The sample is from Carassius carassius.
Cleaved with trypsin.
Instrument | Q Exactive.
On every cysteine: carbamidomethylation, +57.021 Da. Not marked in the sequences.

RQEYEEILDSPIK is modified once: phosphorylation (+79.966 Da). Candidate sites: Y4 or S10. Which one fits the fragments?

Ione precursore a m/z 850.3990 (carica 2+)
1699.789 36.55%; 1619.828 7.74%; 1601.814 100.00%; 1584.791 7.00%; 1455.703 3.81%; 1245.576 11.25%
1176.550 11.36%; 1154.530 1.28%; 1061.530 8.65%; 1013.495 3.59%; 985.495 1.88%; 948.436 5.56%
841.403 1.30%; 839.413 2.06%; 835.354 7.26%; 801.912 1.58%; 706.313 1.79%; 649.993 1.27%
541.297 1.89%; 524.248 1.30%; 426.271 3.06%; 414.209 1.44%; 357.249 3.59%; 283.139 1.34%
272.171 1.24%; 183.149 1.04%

A modification at S10 accounts for b6 at 835.354, b8 at 1061.530 and b9 at 1176.550, whereas one at Y4 does not. The answer is S10, corresponding to RQEYEEILDS[+79.9663]PIK.

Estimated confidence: confident, 99%
Assigned peaks:
ion	m/z
y3	357.249
b3	414.209
y4-H3PO4	426.271
y4	524.248
y5-H3PO4	541.297
b5	706.313
b6	835.354
prec-H2O 2+	841.403
b7	948.436
b8	1061.530
b9	1176.550
b10-H3PO4	1245.576
b12-H3PO4	1455.703
prec	1699.789